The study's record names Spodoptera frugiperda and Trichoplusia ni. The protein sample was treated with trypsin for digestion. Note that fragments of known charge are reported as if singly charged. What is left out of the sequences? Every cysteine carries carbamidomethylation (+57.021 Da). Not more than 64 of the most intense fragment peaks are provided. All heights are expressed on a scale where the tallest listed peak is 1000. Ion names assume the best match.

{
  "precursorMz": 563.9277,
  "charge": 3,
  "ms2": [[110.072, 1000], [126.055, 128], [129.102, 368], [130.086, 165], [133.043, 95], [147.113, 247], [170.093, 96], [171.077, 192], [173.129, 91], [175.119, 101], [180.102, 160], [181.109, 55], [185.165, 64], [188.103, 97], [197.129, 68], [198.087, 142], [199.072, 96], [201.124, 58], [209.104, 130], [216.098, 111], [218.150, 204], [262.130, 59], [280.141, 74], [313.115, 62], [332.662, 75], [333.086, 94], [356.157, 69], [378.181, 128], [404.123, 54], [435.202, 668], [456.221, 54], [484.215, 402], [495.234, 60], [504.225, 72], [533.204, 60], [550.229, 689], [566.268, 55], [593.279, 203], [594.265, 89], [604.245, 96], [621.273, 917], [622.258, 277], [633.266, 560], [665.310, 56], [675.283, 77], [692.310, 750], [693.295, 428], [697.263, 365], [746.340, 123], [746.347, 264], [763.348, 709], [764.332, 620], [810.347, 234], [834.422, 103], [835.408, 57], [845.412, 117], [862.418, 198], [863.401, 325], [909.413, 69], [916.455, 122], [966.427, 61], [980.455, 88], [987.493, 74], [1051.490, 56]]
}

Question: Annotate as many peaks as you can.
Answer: 110.07 [imm H] | 129.10 [y(1)-H2O+] | 130.09 [y(1)-NH3+] | 133.04 [imm C(cam)] | 147.11 [y(1)+] | 181.11 [int HA-CO] | 188.10 [a(2)+] | 198.09 [b(2)-H2O+] | 199.07 [b(2)-NH3+] | 201.12 [y(2)-NH3+] | 209.10 [int HA] | 216.10 [b(2)+] | 218.15 [y(2)+] | 280.14 [int HAA] | 333.09 [int N(deam)GC] | 356.16 [b(4)-H2O+] | 378.18 [y(3)+] | 404.12 [int N(deam)GCA] | 435.20 [y(4)+] | 484.22 [b(5)-H2O+] | 533.20 [y(5)-NH3+] | 550.23 [y(5)+] | 621.27 [b(6)-H2O+] | 622.26 [b(6)-NH3+] | 633.27 [y(6)-CH4SO+] | 692.31 [b(7)-H2O+] | 693.30 [b(7)-NH3+] | 697.26 [y(6)+] | 746.35 [y(7)-CH4SO+] | 763.35 [b(8)-H2O+] | 764.33 [b(8)-NH3+] | 810.35 [y(7)+] | 862.42 [b(9)-H2O+] | 863.40 [b(9)-NH3+] | 909.41 [y(8)+] | 916.46 [y(9)-CH4SO+] | 980.46 [y(9)+] | 987.49 [y(10)-CH4SO+] | 1051.49 [y(10)+]

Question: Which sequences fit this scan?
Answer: QSSAQHAAVLM(ox)N(deam)GCAK
Estimated confidence: near certain, 99%

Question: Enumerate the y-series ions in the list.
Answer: y1, y2, y3, y4, y5, y6, y7, y8, y9 and y10.

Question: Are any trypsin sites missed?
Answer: None were missed.